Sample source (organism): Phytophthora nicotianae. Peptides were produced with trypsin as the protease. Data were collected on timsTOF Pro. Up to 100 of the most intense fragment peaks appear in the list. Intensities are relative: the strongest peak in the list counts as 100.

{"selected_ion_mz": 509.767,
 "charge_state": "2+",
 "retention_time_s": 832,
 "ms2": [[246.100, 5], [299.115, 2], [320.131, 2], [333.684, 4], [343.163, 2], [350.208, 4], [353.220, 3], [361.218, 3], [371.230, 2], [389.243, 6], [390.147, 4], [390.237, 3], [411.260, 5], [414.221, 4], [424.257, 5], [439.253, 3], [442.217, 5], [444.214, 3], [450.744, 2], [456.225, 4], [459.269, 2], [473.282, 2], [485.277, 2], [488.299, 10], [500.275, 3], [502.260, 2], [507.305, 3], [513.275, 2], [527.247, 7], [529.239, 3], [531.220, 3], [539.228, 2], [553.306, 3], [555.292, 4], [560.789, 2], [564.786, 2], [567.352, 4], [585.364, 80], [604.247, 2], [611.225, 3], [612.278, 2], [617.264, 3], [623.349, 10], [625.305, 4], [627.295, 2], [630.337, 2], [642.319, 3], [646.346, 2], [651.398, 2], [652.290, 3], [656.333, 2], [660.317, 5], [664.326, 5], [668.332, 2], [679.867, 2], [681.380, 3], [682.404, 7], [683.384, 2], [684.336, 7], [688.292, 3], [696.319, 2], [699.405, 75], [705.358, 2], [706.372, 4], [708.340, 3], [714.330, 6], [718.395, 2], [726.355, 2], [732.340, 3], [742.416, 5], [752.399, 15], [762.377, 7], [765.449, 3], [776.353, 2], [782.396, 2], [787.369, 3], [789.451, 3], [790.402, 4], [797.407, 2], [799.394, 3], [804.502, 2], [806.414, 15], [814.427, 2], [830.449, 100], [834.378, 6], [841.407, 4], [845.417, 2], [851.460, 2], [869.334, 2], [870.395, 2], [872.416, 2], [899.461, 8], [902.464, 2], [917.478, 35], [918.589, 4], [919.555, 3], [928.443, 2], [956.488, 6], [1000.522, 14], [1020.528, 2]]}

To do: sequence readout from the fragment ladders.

From precursor m/z 509.767 and charge 2+, the neutral mass comes to 1017.519 Da.

y ladder, read from the C-terminal end, beginning with water plus a proton (19.018):
y(n) 389.243: +370.225 = a gap, not read here
y(n) 488.299: +99.056 = V
y(n) 585.364: +97.065 = P
y(n) 699.405: +114.041 = N
y(n) 830.449: +131.044 = M
y(n) 917.478: +87.029 = S
Delta mass, final y ion to intact peptide (MH+): 101.05 = T

b series read N-terminus first; origin at a proton (1.007):
b(n) 320.131: +319.124 = a gap, not read here
b(n) 531.220: +211.089 = a gap (could be N + P, in either order)
b(n) 872.416: +341.196 = a gap, not read here
Step from the last b ion to MH+ less water: 128.10 = K

From b 872.416, y 389.243 and the neutral mass: 242.13 = a gap (could be E + L/I, or K + N, in either order)

Combined: TSMNPV<242.13>K. These steps give only the mass of each gap.

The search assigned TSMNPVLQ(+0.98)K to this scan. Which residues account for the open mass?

The gap of 242.13 is LQ(+0.98), calculated 242.127.
Total: 1017.516 Da calculated, 1017.519 Da from the precursor.

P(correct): 98%
Explained peaks: y7 830.449 | y5 585.364 | y6 699.405 | y8 917.478 | y4 488.299 | y8-H2O 899.461 | y3 389.243 | NPVL internal 424.257 | MNPV internal 442.217 | y6++ 350.208 | b5 531.220 | b8 872.416 | b6-H2O 612.278 | b3 320.131 | b7-NH3 726.355 | y3-H2O 371.230